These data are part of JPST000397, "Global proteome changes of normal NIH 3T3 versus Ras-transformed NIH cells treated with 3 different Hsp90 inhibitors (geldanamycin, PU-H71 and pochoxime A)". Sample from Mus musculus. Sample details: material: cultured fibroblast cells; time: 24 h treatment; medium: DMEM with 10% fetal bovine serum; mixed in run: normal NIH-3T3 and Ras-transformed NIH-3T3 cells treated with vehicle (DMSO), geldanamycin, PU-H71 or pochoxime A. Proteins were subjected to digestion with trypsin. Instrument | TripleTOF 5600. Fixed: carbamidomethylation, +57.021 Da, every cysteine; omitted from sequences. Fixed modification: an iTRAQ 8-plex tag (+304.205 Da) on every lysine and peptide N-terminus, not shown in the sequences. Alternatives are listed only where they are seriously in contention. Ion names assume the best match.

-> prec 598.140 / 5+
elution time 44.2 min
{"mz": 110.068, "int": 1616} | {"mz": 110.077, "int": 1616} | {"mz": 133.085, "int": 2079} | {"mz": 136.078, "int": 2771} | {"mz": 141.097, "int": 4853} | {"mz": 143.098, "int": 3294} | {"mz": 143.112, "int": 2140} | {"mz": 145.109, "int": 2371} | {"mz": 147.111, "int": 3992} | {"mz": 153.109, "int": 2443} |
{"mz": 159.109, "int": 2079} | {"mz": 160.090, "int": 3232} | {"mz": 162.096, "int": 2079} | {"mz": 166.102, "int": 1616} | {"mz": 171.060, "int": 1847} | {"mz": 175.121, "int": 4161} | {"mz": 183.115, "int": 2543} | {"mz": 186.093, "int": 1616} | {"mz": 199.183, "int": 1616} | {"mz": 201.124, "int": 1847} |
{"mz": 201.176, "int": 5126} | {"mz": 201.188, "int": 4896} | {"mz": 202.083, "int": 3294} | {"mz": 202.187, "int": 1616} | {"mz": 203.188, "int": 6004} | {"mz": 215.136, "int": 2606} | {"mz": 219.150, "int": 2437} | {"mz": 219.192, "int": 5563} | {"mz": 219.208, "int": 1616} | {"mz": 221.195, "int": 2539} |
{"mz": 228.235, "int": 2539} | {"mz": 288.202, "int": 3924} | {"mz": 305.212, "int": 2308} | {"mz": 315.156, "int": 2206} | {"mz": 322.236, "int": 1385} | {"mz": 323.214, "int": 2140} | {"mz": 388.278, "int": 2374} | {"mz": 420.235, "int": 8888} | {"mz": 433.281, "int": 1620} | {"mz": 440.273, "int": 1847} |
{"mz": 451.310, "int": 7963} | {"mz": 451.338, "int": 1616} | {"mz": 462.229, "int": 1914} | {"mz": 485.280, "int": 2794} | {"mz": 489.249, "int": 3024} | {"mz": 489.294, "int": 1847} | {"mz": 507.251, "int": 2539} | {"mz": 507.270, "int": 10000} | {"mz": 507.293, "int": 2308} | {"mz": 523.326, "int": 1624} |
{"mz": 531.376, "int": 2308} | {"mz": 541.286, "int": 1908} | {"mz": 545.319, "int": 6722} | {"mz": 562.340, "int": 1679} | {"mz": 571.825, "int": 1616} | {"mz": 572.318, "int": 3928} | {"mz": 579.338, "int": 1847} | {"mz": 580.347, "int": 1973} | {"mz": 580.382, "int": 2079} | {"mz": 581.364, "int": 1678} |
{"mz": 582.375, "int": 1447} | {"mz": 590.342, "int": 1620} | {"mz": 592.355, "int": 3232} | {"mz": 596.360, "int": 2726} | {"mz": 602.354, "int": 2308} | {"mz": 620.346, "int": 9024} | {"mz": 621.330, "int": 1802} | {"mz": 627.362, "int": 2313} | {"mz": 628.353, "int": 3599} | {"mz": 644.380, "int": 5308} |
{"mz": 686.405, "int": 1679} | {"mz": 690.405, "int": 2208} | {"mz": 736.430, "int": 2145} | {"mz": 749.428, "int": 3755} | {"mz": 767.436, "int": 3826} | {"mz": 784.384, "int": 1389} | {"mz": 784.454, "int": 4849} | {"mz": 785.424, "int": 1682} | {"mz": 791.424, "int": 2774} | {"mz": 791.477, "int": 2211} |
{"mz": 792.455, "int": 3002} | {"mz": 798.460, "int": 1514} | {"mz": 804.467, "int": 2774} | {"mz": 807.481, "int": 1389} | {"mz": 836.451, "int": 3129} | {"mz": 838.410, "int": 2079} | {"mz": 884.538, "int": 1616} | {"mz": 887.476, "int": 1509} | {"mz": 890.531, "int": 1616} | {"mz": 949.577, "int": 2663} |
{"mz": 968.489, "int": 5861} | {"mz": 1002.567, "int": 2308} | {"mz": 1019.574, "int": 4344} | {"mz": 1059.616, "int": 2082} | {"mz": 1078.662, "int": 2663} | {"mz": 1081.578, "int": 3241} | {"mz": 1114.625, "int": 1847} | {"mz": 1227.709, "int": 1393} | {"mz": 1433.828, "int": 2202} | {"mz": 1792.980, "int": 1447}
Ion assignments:
- 507.270: b2
- 620.346: b3
- 420.235: b1
- 451.310: y1
- 968.489: b6
- 784.454: y4
- 767.436: b4
- 749.428: b4-H2O
- 1081.578: b7
- 592.355: a3
- 836.451: b5-H2O
- 489.249: b2-H2O
- 804.467: y8²⁺
- 136.078: Imm-Y
- 305.212: intact tag
- 602.354: b3-H2O
- 690.405: y6²⁺
- 580.347: y2
- 462.229: int(IFSN)
- 579.338: y9³⁺
- 562.340: y2-H2O
- 1792.980: y10
Putative peptide: DSIFSNLIGQLDYKGFEK
Confidence in the match: 99%
PTMs: only the fixed ones; Elemental formula: C116[13C]21H216N31[15N]3O39; Explained intensity: 31%; Backbone bonds with an ion: 13 of 17; Protein match: Trifunctional enzyme subunit alpha, mitochondrial (Hadha, Q8BMS1); Organism: Mus musculus; Neutral mass: 2985.664 Da; Residues whose order the peaks leave open: S5-N6, L11-D12, Y13-K14, G15-F16